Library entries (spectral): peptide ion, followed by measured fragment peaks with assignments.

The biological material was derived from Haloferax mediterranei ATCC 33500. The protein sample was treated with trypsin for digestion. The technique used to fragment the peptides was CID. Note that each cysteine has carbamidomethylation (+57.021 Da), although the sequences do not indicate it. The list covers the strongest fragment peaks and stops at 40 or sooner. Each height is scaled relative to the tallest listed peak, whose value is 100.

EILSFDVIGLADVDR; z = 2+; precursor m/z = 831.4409
(72.079, 18) immonium V
(86.095, 84) immonium L/I
(102.052, 15)
(187.069, 15) internal-AD
(215.138, 59) a2
(243.131, 100) b2
(379.689, 17)
(389.211, 17) y3
(408.704, 16)
(443.247, 22) b4
(449.205, 18)
(450.203, 18)
(455.172, 18)
(459.142, 16)
(461.246, 20)
(547.171, 16)
(575.278, 28) y5
(637.284, 15)
(687.329, 19) b6-18
(688.352, 18) y6
(705.337, 22) b6
(710.380, 25) y13(2+)
(745.383, 66) y7
(751.656, 18)
(757.824, 16)
(776.430, 25)
(786.396, 27) b7-18
(788.373, 20)
(804.415, 17) b7
(810.387, 16)
(812.177, 21)
(858.464, 38) y8
(908.381, 19)
(915.151, 16)
(945.432, 15)
(957.530, 15) y9
(1056.086, 15)
(1072.555, 34) y10
(1219.610, 15) y11
(1220.619, 18) y11 isotope
ID confidence: 99%